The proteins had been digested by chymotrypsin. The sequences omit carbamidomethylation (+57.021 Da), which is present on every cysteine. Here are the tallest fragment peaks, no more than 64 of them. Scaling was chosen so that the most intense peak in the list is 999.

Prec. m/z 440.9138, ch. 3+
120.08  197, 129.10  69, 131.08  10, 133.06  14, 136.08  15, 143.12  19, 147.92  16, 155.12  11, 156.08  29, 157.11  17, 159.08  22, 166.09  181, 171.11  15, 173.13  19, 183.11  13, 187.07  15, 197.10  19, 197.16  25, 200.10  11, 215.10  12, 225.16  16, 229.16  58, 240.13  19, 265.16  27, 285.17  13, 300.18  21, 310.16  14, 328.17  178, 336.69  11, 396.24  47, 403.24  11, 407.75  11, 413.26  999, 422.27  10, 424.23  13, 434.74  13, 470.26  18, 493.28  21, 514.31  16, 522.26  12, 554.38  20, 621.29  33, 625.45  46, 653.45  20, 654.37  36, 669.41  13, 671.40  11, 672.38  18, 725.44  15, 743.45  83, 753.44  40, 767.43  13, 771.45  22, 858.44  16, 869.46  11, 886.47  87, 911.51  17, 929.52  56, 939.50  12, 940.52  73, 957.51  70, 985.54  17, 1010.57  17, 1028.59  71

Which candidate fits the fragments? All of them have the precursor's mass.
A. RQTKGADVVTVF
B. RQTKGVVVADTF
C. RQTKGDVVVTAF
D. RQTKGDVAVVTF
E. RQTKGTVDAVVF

RQTKGTVDAVVF, choice E.

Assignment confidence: 0.99
Peak annotations: Imm-F at 120.08, y1 at 166.09, b8 at 886.47, a7 at 743.45, b9 at 957.51, a9 at 929.52, b7-H2O at 753.44, b6-H2O at 654.37, y2 at 265.16, b7 at 771.45, b6 at 672.38, b9-H2O++ at 470.26, b4 at 514.31, b2 at 285.17, b8-H2O++ at 434.74, b9-H2O at 939.50, b6++ at 336.69, b8-NH3 at 869.46